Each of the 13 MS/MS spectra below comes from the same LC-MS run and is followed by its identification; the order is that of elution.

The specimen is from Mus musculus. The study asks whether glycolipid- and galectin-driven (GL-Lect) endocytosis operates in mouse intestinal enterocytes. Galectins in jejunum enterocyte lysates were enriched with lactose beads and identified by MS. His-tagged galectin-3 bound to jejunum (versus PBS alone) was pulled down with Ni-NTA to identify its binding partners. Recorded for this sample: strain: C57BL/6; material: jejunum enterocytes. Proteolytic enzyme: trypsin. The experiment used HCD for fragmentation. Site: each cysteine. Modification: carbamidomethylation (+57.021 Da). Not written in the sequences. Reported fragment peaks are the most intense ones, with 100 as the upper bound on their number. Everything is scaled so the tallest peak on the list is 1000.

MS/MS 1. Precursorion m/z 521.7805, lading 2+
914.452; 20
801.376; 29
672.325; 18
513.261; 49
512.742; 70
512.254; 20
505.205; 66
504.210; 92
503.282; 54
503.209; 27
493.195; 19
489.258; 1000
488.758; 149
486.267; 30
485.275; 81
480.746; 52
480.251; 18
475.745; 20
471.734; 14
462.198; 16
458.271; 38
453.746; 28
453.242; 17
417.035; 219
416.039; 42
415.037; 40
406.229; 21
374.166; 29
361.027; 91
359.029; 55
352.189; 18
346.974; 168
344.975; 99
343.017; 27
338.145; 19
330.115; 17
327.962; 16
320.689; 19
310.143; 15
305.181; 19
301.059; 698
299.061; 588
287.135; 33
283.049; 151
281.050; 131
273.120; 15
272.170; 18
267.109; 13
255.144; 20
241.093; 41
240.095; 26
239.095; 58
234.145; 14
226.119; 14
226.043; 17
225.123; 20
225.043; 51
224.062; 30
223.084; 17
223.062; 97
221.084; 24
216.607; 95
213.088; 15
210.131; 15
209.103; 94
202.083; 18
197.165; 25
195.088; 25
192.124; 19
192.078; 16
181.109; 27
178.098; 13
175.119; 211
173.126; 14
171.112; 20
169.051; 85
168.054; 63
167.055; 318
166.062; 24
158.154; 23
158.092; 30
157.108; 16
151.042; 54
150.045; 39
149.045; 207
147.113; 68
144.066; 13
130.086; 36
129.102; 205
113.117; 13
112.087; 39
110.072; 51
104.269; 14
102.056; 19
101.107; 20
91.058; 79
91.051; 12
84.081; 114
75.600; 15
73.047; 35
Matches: {"KIEHETGTK": "very likely, 90%"}
Chemical formula: C44H75N13O16
Share of listed intensity explained: 9%
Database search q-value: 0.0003
Identified fragments: 147.113 is y1, 305.181 is y3, 406.229 is y4, 672.325 is y6, 801.376 is y7, 914.452 is y8, 129.102 is y1-H2O, 130.086 is y1-NH3, 101.107 is a1, 513.261 is parent-NH3²⁺, 84.081 is imm(K-NH3), 102.056 is imm(E), 110.072 is imm(H)

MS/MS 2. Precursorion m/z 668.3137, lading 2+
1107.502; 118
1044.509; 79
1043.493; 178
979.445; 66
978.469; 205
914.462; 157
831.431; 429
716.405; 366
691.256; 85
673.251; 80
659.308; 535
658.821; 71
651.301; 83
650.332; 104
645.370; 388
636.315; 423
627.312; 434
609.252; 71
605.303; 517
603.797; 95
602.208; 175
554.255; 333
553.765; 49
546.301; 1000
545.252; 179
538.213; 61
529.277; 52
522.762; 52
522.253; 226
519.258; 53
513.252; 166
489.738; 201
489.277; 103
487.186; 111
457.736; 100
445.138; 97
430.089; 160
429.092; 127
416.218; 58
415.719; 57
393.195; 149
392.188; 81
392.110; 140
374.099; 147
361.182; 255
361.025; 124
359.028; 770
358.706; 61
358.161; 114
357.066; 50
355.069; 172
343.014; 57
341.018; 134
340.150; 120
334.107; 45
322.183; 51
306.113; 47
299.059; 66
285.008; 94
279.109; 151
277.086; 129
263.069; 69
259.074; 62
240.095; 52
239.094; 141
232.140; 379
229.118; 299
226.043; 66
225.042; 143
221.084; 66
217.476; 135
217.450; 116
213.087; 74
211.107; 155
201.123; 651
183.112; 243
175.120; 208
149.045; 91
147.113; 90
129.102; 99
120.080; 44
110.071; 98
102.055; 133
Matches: {"EVEM(+15.99)DAVGKEGR": "near certain, 99%"}
Chemical formula: C53H90N16O22S
Share of listed intensity explained: 56%
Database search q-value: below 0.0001
Identified fragments: 175.120 is y1, 232.140 is y2, 361.182 is y3, 489.277 is y4, 546.301 is y5, 645.370 is y6, 716.405 is y7, 358.706 is y7²⁺, 831.431 is y8, 416.218 is y8²⁺, 978.469 is y9, 489.738 is y9²⁺, 1107.502 is y10, 554.255 is y10²⁺, 603.797 is y11²⁺, 229.118 is b2, 358.161 is b3, 691.256 is b6, 529.277 is y5-NH3, 457.736 is y9-CH4SO²⁺, 545.252 is y10-H2O²⁺, 211.107 is b2-H2O, 340.150 is b3-H2O, 487.186 is b4-H2O, 602.208 is b5-H2O, 673.251 is b6-H2O, 102.055 is a1, 201.123 is a2, 636.315 is parent-CH4SO²⁺, 659.308 is parent-H2O²⁺, 259.074 is EM(+15.99)-H2O internal, 263.069 is M(+15.99)D internal, 277.086 is EM(+15.99) internal, 334.107 is M(+15.99)DA internal, 374.099 is EM(+15.99)D-H2O internal, 392.110 is EM(+15.99)D internal

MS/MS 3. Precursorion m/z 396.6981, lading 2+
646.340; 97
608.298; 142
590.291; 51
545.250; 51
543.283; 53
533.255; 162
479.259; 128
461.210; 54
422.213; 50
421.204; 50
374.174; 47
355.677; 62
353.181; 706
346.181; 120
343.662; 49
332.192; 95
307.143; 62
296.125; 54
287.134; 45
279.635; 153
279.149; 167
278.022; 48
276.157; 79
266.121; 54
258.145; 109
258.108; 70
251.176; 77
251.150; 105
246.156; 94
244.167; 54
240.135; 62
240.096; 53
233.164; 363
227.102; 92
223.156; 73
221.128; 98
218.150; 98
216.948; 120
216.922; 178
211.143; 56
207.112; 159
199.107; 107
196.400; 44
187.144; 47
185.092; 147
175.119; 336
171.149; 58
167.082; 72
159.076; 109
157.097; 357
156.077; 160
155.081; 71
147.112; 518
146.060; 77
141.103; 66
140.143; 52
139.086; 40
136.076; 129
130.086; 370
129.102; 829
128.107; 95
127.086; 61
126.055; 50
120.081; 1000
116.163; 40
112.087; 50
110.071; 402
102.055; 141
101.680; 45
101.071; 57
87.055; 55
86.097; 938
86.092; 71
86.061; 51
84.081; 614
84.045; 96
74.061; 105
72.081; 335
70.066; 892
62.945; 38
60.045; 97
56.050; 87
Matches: {"SPEFNAK": "near certain, 99%"}
Chemical formula: C35H53N9O12
Share of listed intensity explained: 49%
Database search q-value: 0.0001
Identified fragments: 147.112 is y1, 218.150 is y2, 332.192 is y3, 479.259 is y4, 240.135 is y4²⁺, 608.298 is y5, 353.181 is y6²⁺, 185.092 is b2, 129.102 is y1-H2O, 130.086 is y1-NH3, 590.291 is y5-H2O, 167.082 is b2-H2O, 296.125 is b3-H2O, 60.045 is a1, 157.097 is a2, 70.066 is imm(P), 84.045 is imm(E-H2O), 84.081 is imm(K-NH3), 87.055 is imm(N), 102.055 is imm(E), 120.081 is imm(F)

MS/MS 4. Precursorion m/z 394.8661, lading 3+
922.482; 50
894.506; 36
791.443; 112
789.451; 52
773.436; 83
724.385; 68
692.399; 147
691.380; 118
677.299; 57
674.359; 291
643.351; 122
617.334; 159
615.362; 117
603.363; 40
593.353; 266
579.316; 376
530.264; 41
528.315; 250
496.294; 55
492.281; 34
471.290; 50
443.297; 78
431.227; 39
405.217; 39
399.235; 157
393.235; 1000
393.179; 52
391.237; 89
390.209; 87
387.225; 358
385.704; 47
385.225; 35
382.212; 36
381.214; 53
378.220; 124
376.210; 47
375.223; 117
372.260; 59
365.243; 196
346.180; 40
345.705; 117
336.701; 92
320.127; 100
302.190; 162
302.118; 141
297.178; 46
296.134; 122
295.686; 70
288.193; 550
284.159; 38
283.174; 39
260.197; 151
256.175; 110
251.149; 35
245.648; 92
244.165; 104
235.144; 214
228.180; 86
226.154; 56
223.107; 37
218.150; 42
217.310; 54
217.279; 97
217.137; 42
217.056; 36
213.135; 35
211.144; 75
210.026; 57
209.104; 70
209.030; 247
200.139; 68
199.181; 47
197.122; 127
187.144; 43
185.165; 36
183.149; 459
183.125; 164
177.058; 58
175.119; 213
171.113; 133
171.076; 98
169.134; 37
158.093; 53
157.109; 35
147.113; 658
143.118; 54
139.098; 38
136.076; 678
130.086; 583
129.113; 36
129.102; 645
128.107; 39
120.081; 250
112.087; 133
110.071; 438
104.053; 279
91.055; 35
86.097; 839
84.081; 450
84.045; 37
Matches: {"YSAHMPAHLR": "near certain, 99%"}
Chemical formula: C52H79N17O13S
Share of listed intensity explained: 22%
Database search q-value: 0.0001
Identified fragments: 175.119 is y1, 213.135 is y3²⁺, 496.294 is y4, 593.353 is y5, 297.178 is y5²⁺, 724.385 is y6, 431.227 is y7²⁺, 157.109 is y1-H2O, 158.093 is y1-NH3, 223.107 is a2, 296.134 is SAH internal, 86.097 is imm(L/I), 104.053 is imm(M), 110.071 is imm(H), 112.087 is imm(R-NH3), 129.113 is imm(R), 136.076 is imm(Y)
Probably mixed in: RVHPISTMIK [z=3] - 147.113 is y1, 256.175 is b2, 260.197 is y2, 391.237 is y3, 393.235 is b3, 492.281 is y4, 579.316 is y5, 692.399 is y6, 789.451 is y7, 791.443 is b7

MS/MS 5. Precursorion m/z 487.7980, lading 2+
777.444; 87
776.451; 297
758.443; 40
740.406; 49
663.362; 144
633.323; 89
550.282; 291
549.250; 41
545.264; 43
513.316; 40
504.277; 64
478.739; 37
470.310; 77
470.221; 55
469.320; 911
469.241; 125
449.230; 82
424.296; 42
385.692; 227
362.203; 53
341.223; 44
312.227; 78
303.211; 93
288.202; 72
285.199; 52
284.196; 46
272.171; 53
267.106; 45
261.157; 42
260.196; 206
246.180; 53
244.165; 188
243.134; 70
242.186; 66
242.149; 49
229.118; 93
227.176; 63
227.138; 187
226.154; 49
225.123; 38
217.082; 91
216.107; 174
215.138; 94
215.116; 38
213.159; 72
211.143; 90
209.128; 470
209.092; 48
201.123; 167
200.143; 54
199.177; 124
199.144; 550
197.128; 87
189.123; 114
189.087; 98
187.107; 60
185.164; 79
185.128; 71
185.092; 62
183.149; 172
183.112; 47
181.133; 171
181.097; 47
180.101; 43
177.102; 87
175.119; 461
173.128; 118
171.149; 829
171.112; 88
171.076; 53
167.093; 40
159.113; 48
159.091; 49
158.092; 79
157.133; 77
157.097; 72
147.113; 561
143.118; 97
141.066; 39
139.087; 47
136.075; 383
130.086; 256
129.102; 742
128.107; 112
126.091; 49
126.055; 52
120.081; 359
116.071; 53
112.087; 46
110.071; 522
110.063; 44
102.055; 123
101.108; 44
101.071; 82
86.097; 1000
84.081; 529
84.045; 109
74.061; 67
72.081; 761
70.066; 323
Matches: {"VVLITSGGTK": "near certain, 99%"}
Chemical formula: C43H79N11O14
Share of listed intensity explained: 41%
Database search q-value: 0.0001
Identified fragments: 147.113 is y1, 362.203 is y4, 449.230 is y5, 225.123 is y5²⁺, 550.282 is y6, 663.362 is y7, 776.451 is y8, 199.144 is b2, 312.227 is b3, 129.102 is y1-H2O, 130.086 is y1-NH3, 758.443 is y8-H2O, 181.133 is b2-H2O, 171.149 is a2, 72.081 is imm(V), 74.061 is imm(T), 84.081 is imm(K-NH3), 86.097 is imm(L/I), 101.108 is imm(K)

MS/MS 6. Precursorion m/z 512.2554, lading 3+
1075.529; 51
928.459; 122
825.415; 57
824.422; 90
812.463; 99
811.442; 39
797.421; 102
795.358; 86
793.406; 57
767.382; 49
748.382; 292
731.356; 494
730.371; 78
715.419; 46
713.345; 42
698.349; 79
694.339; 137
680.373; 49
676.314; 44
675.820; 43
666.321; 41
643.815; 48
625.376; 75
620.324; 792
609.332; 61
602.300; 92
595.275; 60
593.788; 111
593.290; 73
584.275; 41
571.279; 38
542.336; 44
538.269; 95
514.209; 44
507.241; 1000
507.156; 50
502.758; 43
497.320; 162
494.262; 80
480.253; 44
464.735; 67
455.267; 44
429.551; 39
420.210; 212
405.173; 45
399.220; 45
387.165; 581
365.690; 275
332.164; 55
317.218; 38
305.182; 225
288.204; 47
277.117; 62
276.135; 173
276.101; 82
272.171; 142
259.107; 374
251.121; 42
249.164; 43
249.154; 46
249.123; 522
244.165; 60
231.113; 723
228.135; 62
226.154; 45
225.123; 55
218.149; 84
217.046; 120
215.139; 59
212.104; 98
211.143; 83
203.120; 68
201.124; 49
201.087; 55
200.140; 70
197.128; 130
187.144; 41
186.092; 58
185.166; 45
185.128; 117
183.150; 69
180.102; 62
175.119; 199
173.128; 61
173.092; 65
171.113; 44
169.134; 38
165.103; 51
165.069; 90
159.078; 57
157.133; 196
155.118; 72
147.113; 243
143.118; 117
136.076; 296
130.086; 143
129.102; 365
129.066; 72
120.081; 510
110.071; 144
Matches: {"ALM(+15.99)QFMGDQPKPR": "near certain, 99%"}
Chemical formula: C66H107N19O19S2
Share of listed intensity explained: 22%
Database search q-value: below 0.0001
Identified fragments: 175.119 is y1, 272.171 is y2, 497.320 is y4, 249.164 is y4²⁺, 625.376 is y5, 797.421 is y7, 399.220 is y7²⁺, 928.459 is y8, 464.735 is y8²⁺, 1075.529 is y9, 538.269 is y9²⁺, 602.300 is y10²⁺, 675.820 is y11²⁺, 185.128 is b2, 332.164 is b3, 795.358 is b7, 593.290 is y10-H2O²⁺, 593.788 is y10-NH3²⁺, 643.815 is y11-CH4SO²⁺, 731.356 is b7-CH4SO, 157.133 is a2, 120.081 is imm(F)
Probably mixed in: EFQLSDSAK [z=2] - 147.113 is y1, 218.149 is y2, 277.117 is b2, 305.182 is y3, 420.210 is y4, 507.241 is y5, 620.324 is y6, 748.382 is y7

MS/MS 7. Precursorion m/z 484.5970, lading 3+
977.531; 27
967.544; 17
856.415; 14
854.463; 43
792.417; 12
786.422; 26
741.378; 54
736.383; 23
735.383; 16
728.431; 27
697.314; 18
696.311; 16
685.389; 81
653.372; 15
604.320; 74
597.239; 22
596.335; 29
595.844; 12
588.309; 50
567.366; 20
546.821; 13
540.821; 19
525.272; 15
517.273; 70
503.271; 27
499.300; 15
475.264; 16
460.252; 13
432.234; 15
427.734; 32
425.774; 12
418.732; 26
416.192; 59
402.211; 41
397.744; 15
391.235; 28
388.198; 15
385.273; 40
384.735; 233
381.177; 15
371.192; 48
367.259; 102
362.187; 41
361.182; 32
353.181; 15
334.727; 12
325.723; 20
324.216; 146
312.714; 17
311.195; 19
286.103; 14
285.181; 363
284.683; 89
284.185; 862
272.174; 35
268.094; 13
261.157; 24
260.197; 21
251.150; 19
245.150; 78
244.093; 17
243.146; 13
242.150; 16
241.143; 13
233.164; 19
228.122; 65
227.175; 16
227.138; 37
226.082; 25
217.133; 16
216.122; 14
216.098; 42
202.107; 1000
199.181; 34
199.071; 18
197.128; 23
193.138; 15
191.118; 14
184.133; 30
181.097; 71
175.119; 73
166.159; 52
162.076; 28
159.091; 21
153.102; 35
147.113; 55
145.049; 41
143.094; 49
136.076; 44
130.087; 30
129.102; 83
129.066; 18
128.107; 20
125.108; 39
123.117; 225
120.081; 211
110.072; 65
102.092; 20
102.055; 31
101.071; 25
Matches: {"NEQLILHTAWAR": "very likely, 90%"}
Chemical formula: C65H102N20O18
Share of listed intensity explained: 13%
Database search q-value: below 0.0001
Identified fragments: 175.119 is y1, 432.234 is y3, 503.271 is y4, 604.320 is y5, 741.378 is y6, 371.192 is y6²⁺, 854.463 is y7, 427.734 is y7²⁺, 967.544 is y8, 540.821 is y9²⁺, 244.093 is b2, 475.264 is b8²⁺, 362.187 is y6-H2O²⁺, 418.732 is y7-H2O²⁺, 595.844 is y10-H2O²⁺, 596.335 is y10-NH3²⁺, 226.082 is b2-H2O, 216.098 is a2, 101.071 is imm(Q), 102.055 is imm(E), 110.072 is imm(H), 159.091 is imm(W)

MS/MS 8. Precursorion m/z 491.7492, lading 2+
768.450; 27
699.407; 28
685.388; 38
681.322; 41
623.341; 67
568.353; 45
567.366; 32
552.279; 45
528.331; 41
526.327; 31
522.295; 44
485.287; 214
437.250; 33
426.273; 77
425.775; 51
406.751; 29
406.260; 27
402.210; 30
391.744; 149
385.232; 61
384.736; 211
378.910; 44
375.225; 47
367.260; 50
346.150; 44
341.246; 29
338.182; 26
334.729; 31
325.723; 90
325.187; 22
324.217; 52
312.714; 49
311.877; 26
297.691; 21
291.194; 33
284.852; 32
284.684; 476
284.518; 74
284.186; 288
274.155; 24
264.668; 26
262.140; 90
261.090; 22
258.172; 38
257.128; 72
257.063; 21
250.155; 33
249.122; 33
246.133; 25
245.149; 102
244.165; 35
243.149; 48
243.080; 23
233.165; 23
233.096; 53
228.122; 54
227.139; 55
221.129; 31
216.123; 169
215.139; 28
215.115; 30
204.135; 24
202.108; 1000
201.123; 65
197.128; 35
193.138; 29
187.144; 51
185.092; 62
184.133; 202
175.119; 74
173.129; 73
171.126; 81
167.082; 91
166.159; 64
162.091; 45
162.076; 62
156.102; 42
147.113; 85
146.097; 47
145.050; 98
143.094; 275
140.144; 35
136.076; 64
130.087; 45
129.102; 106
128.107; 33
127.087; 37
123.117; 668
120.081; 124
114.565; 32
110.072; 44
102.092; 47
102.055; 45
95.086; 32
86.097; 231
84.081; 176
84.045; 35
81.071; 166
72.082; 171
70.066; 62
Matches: {"EMVTFLDK": "very likely, 90%"}
Chemical formula: C44H71N9O14S
Share of listed intensity explained: 16%
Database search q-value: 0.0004
Identified fragments: 147.113 is y1, 262.140 is y2, 375.225 is y3, 522.295 is y4, 623.341 is y5, 261.090 is b2, 129.102 is y1-H2O, 130.087 is y1-NH3, 243.080 is b2-H2O, 102.055 is a1, 233.096 is a2, 72.082 is imm(V), 84.045 is imm(E-H2O), 84.081 is imm(K-NH3), 86.097 is imm(L/I), 120.081 is imm(F)

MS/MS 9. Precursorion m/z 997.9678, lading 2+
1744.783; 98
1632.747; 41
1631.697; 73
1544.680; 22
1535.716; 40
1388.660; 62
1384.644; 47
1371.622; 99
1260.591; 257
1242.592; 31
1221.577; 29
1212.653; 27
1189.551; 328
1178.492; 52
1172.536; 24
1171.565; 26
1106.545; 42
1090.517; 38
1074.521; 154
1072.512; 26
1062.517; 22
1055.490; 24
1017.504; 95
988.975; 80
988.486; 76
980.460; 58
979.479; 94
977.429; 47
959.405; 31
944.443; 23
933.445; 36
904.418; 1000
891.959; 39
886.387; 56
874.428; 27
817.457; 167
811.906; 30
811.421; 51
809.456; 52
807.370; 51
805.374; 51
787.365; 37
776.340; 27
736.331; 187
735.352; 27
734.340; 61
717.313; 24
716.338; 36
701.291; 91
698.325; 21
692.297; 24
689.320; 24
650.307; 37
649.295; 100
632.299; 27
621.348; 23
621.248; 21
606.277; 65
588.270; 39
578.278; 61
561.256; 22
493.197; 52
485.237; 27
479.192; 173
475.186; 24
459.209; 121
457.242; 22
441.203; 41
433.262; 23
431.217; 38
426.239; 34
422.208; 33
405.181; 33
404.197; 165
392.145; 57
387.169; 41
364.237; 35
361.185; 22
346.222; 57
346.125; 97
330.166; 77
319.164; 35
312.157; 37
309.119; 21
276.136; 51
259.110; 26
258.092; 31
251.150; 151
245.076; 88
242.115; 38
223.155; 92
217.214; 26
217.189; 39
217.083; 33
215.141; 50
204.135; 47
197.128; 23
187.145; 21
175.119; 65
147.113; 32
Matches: {"HLLSCYDSSDPVFLGER": "near certain, 99%"}
Chemical formula: C87H131N23O29S
Share of listed intensity explained: 16%
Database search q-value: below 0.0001
Identified fragments: 175.119 is y1, 361.185 is y3, 817.457 is y7, 1106.545 is y10, 1221.577 is y11, 1384.644 is y12, 1544.680 is y13, 1631.697 is y14, 1744.783 is y15, 251.150 is b2, 364.237 is b3, 1178.492 is b10, 457.242 is y4-NH3, 346.222 is b3-H2O, 433.262 is b4-H2O, 223.155 is a2, 988.975 is parent-H2O²⁺

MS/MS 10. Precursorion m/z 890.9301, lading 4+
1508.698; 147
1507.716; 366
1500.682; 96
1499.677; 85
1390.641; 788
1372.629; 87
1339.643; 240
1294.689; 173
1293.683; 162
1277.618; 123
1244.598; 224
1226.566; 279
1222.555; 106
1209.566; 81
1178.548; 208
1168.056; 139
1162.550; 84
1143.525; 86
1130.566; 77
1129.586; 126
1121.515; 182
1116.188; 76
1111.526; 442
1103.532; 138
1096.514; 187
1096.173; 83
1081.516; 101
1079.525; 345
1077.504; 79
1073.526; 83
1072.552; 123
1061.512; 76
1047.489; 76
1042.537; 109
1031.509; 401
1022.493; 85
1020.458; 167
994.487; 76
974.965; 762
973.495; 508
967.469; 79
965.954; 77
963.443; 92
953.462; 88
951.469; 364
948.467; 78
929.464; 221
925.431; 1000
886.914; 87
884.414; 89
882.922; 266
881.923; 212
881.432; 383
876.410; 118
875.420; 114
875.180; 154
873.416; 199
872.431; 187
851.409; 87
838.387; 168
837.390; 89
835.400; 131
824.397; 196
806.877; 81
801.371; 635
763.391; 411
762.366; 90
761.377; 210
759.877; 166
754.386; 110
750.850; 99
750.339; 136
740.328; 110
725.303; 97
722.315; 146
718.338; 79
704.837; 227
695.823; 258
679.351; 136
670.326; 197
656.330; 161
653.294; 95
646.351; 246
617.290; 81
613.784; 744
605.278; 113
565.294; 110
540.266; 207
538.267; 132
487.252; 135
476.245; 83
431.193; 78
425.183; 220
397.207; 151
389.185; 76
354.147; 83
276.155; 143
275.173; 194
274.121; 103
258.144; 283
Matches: {"DVMQNHLLQM(+15.99)LCLVAMEKPATTGSDDVRDEK": "near certain, 99%"}
Chemical formula: C147H246N42O52S4
Share of listed intensity explained: 55%
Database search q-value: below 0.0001
Identified fragments: 276.155 is y2, 646.351 is y5, 761.377 is y6, 876.410 is y7, 963.443 is y8, 1020.458 is y9, 1121.515 is y10, 1222.555 is y11, 1390.641 is y13, 695.823 is y13²⁺, 759.877 is y14²⁺, 824.397 is y15²⁺, 925.431 is y17²⁺, 617.290 is y17³⁺, 974.965 is y18²⁺, 1031.509 is y19²⁺, 1111.526 is y20²⁺, 1168.056 is y21²⁺, 1116.188 is y29³⁺, 725.303 is b6, 838.387 is b7, 951.469 is b8, 476.245 is b8²⁺, 1079.525 is b9, 540.266 is b9²⁺, 1226.566 is b10, 613.784 is b10²⁺, 1339.643 is b11, 670.326 is b11²⁺, 1499.677 is b12, 750.339 is b12²⁺, 806.877 is b13²⁺, 1507.716 is b27²⁺, 258.144 is y2-H2O, 1372.629 is y13-H2O, 965.954 is y18-H2O²⁺, 1022.493 is y19-H2O²⁺, 354.147 is b6-H2O²⁺, 1061.512 is b9-H2O, 605.278 is b10-NH3²⁺, 882.922 is b15-H2O²⁺, 1077.504 is b18-NH3²⁺, 274.121 is LC internal, 389.185 is LQM(+15.99) internal, 431.193 is VAME internal, 1500.682 is b12 iso1

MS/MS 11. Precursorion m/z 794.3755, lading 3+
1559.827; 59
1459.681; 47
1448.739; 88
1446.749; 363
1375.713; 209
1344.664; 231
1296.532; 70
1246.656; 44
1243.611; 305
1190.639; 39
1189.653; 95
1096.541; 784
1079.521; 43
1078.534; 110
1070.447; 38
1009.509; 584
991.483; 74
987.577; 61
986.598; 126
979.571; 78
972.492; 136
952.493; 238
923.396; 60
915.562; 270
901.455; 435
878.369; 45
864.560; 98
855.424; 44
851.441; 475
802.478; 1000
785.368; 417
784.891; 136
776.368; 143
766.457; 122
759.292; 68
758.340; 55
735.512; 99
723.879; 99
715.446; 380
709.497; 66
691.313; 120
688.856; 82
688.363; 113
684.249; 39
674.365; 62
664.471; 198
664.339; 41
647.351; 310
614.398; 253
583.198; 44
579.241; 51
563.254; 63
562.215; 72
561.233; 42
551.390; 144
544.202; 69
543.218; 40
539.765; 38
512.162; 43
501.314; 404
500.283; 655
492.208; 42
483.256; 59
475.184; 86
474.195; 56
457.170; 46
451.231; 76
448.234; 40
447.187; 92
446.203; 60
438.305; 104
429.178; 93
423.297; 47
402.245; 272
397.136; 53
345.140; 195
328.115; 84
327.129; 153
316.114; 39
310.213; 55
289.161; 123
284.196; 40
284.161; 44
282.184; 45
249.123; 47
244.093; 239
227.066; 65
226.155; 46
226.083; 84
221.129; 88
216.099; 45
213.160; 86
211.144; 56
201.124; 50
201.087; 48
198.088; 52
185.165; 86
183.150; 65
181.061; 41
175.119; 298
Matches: {"LVATDGAFSM(+15.99)DGDIAPLQDICR": "very likely, 90%"}
Chemical formula: C100H161N27O36S2
Share of listed intensity explained: 10%
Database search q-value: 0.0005
Identified fragments: 175.119 is y1, 448.234 is y3, 563.254 is y4, 691.313 is y5, 901.455 is y7, 451.231 is y7²⁺, 972.492 is y8, 213.160 is b2, 284.196 is b3, 1296.532 is b13, 185.165 is a2

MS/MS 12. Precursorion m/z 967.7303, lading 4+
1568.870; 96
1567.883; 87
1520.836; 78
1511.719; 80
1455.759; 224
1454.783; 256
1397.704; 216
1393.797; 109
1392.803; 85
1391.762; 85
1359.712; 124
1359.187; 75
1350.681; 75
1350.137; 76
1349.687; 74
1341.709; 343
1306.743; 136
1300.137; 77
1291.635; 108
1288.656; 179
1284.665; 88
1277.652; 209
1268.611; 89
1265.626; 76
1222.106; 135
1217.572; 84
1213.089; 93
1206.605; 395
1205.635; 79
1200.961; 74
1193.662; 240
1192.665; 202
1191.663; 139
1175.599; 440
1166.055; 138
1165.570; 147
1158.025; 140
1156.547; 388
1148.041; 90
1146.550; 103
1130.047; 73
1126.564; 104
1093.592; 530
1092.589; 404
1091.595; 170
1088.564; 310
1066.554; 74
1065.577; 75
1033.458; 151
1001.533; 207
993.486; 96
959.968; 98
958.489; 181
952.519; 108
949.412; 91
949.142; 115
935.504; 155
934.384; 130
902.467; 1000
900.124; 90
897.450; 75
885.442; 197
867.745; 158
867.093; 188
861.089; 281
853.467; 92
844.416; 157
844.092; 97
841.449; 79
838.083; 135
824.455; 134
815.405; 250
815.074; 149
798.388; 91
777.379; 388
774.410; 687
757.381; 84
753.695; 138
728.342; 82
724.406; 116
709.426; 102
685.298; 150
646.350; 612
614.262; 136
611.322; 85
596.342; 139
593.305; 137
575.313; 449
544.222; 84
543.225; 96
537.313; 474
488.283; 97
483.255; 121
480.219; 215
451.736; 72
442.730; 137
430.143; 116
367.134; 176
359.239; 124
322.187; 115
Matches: {"YSPGSLQILDQLQLPEHCHYEALSSVQQASEAIR": "very likely, 90%"}
Chemical formula: C168H263N47O56S
Share of listed intensity explained: 36%
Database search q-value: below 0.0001
Identified fragments: 359.239 is y3, 488.283 is y4, 575.313 is y5, 646.350 is y6, 774.410 is y7, 902.467 is y8, 451.736 is y8²⁺, 1001.533 is y9, 1088.564 is y10, 1175.599 is y11, 1359.712 is y13, 1156.547 is y20²⁺, 1213.089 is y21²⁺, 1511.719 is y26²⁺, 1206.605 is y32³⁺, 757.381 is y7-NH3, 885.442 is y8-NH3, 442.730 is y8-H2O²⁺, 1341.709 is y13-H2O, 1268.611 is y22-NH3²⁺, 483.255 is PGSLQ internal, 596.342 is PGSLQI internal

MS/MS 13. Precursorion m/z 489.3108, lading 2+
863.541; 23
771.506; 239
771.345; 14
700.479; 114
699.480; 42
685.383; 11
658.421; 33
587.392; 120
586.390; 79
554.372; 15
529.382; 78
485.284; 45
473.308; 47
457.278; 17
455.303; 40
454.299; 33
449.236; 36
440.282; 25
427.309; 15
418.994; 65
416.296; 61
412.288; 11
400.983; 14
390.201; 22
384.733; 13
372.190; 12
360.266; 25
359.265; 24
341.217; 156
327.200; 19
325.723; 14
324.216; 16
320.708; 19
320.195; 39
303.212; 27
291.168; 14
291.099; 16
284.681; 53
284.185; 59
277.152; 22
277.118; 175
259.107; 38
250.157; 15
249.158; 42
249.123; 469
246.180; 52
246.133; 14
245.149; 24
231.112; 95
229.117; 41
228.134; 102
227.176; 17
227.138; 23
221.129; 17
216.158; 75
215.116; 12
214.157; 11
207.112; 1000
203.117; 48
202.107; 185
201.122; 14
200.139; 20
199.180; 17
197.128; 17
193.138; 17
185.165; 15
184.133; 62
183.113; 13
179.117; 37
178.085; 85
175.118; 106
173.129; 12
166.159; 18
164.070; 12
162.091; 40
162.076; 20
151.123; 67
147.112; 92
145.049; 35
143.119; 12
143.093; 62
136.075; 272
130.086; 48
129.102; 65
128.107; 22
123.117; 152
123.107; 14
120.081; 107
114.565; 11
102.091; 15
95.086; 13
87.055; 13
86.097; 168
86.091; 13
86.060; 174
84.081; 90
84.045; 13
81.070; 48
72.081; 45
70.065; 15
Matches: {"VSYVLLRK": "very likely, 90%"}
Chemical formula: C46H80N12O11
Share of listed intensity explained: 16%
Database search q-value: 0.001
Identified fragments: 147.112 is y1, 303.212 is y2, 416.296 is y3, 529.382 is y4, 449.236 is b4, 129.102 is y1-H2O, 130.086 is y1-NH3, 72.081 is imm(V), 84.081 is imm(K-NH3), 86.097 is imm(L/I), 136.075 is imm(Y)